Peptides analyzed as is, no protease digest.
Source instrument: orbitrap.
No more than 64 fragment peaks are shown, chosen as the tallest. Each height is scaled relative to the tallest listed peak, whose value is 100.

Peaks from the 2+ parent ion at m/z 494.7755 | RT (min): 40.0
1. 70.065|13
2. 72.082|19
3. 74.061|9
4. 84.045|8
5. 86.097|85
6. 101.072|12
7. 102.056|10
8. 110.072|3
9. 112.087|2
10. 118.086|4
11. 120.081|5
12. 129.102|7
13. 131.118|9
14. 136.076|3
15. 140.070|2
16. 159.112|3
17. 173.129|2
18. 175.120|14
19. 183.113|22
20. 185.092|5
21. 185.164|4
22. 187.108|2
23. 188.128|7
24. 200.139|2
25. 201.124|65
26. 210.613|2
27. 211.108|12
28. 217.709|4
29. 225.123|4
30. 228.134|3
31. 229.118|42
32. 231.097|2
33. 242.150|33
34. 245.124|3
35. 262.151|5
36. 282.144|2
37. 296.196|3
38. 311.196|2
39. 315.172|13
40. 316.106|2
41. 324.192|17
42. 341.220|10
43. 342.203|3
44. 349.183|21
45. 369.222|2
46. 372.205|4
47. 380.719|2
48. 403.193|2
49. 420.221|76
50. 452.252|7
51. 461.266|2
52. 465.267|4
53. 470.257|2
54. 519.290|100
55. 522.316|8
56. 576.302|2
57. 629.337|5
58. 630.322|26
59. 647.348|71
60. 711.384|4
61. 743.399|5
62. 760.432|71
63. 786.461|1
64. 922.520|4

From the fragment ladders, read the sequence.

Precursor m/z 494.7755 at 2+ works out to 987.536 Da neutral mass.

y series | from C-terminus | start H2O + H+ (19.018):
y1 175.120: +156.102 = R
y2 262.151: +87.031 = S
y3 349.183: +87.032 = S
y4 420.221: +71.038 = A
y5 519.290: +99.069 = V
y6 647.348: +128.058 = Q
y7 760.432: +113.084 = L/I
The whole peptide (MH+) lies 228.11 above the last y ion, matching possibly D + L/I, or E + V, or M + P

The b ions, taken from the N-terminus, build up from a proton (1.007):
b2 229.118: +228.111 = possibly D + L/I, or E + V, or M + P
b3 342.203: +113.085 = L/I
b4 470.257: +128.054 = Q

What the steps support is (228.111 Da)LQVASSR; they leave the rest open. L is written for L/I.

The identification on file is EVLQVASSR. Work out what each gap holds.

EV weighs 228.111, for the gap of 228.111.
Calculated mass 987.535 Da; observed 987.536 Da.

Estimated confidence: 0.99
Labelled peaks: 72.082 [immonium V], 84.045 [immonium E-18], 86.097 [immonium L/I], 101.072 [immonium Q], 102.056 [a1], 112.087 [immonium R-17], 175.120 [y1], 200.139 [QV-28 internal], 201.124 [a2], 210.613 [y4^2+], 211.108 [b2-18], 228.134 [QV internal], 229.118 [b2], 242.150 [LQ internal], 245.124 [y2-17], 262.151 [y2], 315.172 [y6-18^2+], 324.192 [b3-18], 341.220 [VLQ internal], 342.203 [b3], 349.183 [y3], 372.205 [y7-17^2+], 380.719 [y7^2+], 403.193 [y4-17], 420.221 [y4], 452.252 [b4-18], 470.257 [b4], 519.290 [y5], 629.337 [y6-18], 630.322 [y6-17], 647.348 [y6], 743.399 [y7-17], 760.432 [y7]